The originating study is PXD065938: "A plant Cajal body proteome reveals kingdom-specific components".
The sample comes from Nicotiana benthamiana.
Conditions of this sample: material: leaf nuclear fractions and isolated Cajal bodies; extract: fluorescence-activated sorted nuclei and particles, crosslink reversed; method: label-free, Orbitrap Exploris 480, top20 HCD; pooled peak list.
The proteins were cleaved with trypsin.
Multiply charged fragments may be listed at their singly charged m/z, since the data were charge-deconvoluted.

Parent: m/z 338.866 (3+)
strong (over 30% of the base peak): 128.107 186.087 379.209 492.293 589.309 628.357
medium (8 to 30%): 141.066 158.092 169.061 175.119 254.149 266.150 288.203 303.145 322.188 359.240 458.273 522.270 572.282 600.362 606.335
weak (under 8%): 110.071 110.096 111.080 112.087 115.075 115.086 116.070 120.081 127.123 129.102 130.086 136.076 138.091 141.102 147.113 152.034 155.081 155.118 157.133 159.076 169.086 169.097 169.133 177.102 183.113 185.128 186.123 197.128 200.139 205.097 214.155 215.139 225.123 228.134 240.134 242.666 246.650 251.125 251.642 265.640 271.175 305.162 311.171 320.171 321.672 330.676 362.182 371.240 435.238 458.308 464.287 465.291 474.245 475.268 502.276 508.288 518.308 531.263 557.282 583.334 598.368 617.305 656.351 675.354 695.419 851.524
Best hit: YRPGT(-18.01)VALR
Assignment confidence: very likely, 90%
Modified residues: dehydration on T5 | Chemical formula: C46H75N15O11 | Calculated mass: 1013.5770 Da | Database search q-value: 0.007 | Observed mass: 1013.576 Da
Annotated peaks:
- y_1 +R, 175.119
- y_2 +L, 288.203
- y_3 +A, 359.240
- y_4 +V, 458.308
- y_5++ +T(-18.01), 271.175
- y_6 +G, 598.368
- y_7 +P, 695.419
- y_8 +R, 851.524
- b_2 +YR, 320.171
- b_4 +PG, 474.245
- b_5 +T(-18.01), 557.282
- b_6 +V, 656.351
- y_1-NH3, 158.092
- b_2-NH3, 303.145
- a_6, 628.357
- imm R-NH3, 112.087
- imm Y, 136.076